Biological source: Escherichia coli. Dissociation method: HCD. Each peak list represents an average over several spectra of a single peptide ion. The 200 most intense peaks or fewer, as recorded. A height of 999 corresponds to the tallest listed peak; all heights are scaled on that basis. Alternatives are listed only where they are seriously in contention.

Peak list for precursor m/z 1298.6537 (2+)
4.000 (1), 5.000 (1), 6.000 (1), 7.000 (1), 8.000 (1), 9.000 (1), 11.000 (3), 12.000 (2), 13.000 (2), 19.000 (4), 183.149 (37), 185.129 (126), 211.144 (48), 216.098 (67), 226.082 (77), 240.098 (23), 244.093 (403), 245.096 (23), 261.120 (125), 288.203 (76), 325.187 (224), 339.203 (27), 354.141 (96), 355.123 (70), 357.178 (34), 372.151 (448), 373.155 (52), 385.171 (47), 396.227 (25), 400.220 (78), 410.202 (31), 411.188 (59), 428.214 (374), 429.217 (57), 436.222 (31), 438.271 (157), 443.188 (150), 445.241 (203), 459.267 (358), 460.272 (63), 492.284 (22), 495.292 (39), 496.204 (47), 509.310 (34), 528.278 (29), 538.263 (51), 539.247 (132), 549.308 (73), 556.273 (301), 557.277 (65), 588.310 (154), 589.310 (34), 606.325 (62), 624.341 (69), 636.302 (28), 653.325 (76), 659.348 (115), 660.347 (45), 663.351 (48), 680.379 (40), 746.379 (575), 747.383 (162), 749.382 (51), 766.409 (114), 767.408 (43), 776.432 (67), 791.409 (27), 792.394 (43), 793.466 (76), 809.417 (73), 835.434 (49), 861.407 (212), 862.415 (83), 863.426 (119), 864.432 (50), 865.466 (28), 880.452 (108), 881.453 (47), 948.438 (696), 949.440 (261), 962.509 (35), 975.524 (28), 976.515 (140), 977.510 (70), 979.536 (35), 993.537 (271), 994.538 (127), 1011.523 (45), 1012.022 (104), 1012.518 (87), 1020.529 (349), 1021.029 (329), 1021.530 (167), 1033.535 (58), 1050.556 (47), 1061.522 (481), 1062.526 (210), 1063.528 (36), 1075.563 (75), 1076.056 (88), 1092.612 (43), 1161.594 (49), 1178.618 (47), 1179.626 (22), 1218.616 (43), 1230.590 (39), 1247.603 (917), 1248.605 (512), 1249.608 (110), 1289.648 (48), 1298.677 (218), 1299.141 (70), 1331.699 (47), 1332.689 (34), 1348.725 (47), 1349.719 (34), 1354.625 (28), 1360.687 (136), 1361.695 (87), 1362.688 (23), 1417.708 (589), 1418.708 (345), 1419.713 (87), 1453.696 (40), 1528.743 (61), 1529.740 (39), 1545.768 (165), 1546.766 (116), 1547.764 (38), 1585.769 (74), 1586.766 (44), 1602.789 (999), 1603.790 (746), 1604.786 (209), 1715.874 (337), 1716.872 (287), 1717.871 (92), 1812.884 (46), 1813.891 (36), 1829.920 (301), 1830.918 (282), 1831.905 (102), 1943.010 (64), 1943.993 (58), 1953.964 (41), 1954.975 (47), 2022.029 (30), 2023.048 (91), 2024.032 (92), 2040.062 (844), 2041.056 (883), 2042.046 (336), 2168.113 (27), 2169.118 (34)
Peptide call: AINEQPLN[Deamidated]LGQGIWLSDSAEGNLR, probability 90%
Calculated monoisotopic mass: 2595.2929 Da | Intensity explained: 65% | Backbone bonds with an ion: 19 of 23
Ion assignments: 183.149: int(PL-CO), 185.129: b2, 211.144: int(PL), 216.098: int(NE-CO), 226.082: int(NE-H2O), 244.093: int(NE), 245.096: int(NE) 13C, 288.203: y2, 339.203: int(QPL), 354.141: int(NEQ-H2O), 357.178: int(INE), 372.151: int(NEQ), 373.155: int(NEQ) 13C, 400.220: a4, 410.202: b4-H2O, 411.188: b4-NH3, 428.214: b4, 429.217: b4 13C, 459.267: y4, 460.272: y4 13C, 528.278: a5, 538.263: b5-H2O, 539.247: b5-NH3, 556.273: b5, 557.277: b5 13C, 588.310: y5, 589.310: y5 13C, 624.341: int(PLN[Deamidated]LGQ), 636.302: b6-NH3, 653.325: b6, 659.348: y6, 660.347: y6 13C, 746.379: y7, 747.383: y7 13C, 749.382: b7-NH3, 766.409: b7, 767.408: b7 13C, 861.407: y8, 862.415: y8 13C, 863.426: b8-H2O, 864.432: b8-H2O 13C, 948.438: y9, 949.440: y9 13C, 976.515: b9-H2O, 977.510: b9-H2O 13C, 1012.022: y19-H2O++, 1012.518: y19-H2O++ 13C, 1033.535: b10-H2O, 1061.522: y10, 1062.526: y10 13C, 1063.528: y10 13C2, 1161.594: b11-H2O, 1218.616: b12-H2O, 1247.603: y11, 1248.605: y11 13C, 1249.608: y11 13C2, 1289.648: prec-H2O++, 1331.699: b13-H2O, 1332.689: b13-H2O 13C, 1360.687: y12, 1361.695: y12 13C, 1362.688: y12 13C2, 1417.708: y13, 1418.708: y13 13C, 1419.713: y13 13C2, 1528.743: y14-NH3, 1529.740: y14-NH3 13C, 1545.768: y14, 1546.766: y14 13C, 1547.764: y14 13C2, 1585.769: y15-NH3, 1586.766: y15-NH3 13C, 1602.789: y15, 1603.790: y15 13C, 1604.786: y15 13C2, 1715.874: y16, 1716.872: y16 13C, 1717.871: y16 13C2, 1812.884: y17-H2O, 1813.891: y17-H2O 13C